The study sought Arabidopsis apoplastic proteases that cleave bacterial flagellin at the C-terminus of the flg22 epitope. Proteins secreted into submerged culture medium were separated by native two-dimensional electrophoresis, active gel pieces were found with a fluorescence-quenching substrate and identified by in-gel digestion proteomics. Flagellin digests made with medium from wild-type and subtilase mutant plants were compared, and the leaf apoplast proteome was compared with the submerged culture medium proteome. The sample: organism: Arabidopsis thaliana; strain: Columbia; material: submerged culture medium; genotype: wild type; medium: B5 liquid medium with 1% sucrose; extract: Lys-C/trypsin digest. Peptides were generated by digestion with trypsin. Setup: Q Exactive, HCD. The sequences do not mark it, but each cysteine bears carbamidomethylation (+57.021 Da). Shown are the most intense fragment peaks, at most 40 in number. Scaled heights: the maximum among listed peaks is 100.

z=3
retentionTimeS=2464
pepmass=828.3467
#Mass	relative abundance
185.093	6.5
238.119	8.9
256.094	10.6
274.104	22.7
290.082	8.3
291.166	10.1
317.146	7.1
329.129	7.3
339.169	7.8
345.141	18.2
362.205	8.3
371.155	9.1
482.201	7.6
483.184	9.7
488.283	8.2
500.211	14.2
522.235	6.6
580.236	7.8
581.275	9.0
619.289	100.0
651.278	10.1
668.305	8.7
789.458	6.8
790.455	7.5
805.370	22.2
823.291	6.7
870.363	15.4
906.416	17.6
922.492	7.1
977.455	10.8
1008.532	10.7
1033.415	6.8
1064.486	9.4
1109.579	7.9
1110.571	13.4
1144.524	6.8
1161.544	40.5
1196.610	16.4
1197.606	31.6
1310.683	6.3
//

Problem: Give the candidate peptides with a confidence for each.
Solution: QEQNPASDYCEPSATWPCASGK
Confidence in the match: secure
Competing matches: none found

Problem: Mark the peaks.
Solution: 185.093 -> int(PS), 256.094 -> int(ASD-H2O), 274.104 -> int(ASD), 290.082 -> int(CE), 291.166 -> y3, 329.129 -> int(PCA), 362.205 -> y4, 371.155 -> int(PASD), 482.201 -> b4-H2O, 483.184 -> b4-NH3, 500.211 -> b4, 522.235 -> y5, 580.236 -> b5-NH3, 581.275 -> y11^2, 619.289 -> y6, 651.278 -> b6-NH3, 668.305 -> b6, 805.370 -> y7, 870.363 -> b8, 906.416 -> y8, 977.455 -> y9, 1064.486 -> y10, 1144.524 -> y11-NH3, 1161.544 -> y11

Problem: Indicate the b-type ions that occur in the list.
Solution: b4, b6 and b8.